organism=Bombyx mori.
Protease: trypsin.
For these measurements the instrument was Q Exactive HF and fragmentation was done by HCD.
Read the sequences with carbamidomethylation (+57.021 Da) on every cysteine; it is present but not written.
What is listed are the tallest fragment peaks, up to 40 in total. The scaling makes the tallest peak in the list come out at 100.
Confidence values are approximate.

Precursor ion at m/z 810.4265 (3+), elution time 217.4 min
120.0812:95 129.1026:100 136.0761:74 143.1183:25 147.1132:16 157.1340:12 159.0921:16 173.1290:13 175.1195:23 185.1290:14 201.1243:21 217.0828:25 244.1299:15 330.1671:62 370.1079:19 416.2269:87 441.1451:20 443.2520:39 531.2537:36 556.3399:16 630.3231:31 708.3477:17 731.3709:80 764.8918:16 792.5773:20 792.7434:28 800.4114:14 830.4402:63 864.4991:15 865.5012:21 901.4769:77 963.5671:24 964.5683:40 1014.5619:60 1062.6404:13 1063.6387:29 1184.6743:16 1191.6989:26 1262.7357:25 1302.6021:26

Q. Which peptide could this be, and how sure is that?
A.
  TDLIIDTCNAGAGILAVTVDGPSR	almost certain, 99%

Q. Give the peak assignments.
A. y4 (416.2269) | y7 (731.3709) | y9 (901.4769) | y8 (830.4402) | b3 (330.1671) | y10 (1014.5619) | b4 (443.2520) | y5 (531.2537) | y6 (630.3231) | b13 (1302.6021) | b2 (217.0828) | y1 (175.1195) | internal VT (201.1243) | y12 (1184.6743) | b5 (556.3399) | internal LA (185.1290) | internal VT-CO (173.1290) | internal LA-CO (157.1340)

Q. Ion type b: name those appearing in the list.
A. b2, b3, b4, b5 and b13.